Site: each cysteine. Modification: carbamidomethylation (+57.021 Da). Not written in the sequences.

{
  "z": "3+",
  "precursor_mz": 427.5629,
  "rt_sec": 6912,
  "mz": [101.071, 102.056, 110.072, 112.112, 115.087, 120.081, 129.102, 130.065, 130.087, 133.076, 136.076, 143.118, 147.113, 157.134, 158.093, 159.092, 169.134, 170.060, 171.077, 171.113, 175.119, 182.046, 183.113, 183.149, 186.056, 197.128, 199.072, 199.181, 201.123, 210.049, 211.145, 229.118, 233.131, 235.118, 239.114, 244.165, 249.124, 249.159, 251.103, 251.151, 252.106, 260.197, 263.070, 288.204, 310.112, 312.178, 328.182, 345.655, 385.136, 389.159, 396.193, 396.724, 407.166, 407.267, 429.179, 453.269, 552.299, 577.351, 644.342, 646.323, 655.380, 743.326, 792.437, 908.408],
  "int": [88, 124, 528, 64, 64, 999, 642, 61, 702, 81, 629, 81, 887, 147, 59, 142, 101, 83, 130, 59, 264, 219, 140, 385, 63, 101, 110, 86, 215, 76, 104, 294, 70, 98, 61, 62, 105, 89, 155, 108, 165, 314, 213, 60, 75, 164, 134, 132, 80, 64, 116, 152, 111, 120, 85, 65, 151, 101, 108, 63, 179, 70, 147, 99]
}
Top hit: LDM(+15.99)LHTFFLK (secure)
Mods: oxidation on M3
Elemental formula: C61H93N13O15S
Mass error: +2.6 ppm
Share of listed intensity explained: 51%
Bonds covered: 7 of 9
Protein's organism: Caenorhabditis elegans
Stretches of unproven order: L1-D2, T6-F7
Labelled peaks: H immonium (110.072) | F immonium (120.081) | y1-18 (129.102) | y1-17 (130.087) | y1 (147.113) | a2 (201.123) | b2 (229.118) | int(HT) (239.114) | int(TF) (249.124) | int(LH) (251.151) | y2 (260.197) | int(DM(+15.99)) (263.070) | int(TFF) (396.193) | y6^2+ (396.724) | y3 (407.267) | y7^2+ (453.269) | y5 (655.380) | y6 (792.437)

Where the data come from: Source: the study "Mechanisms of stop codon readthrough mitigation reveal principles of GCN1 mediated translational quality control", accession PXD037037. Species listed for the study: Caenorhabditis elegans and Homo sapiens. Enzyme: trypsin. Fragmentation by HCD; spectra measured on Q Exactive HF.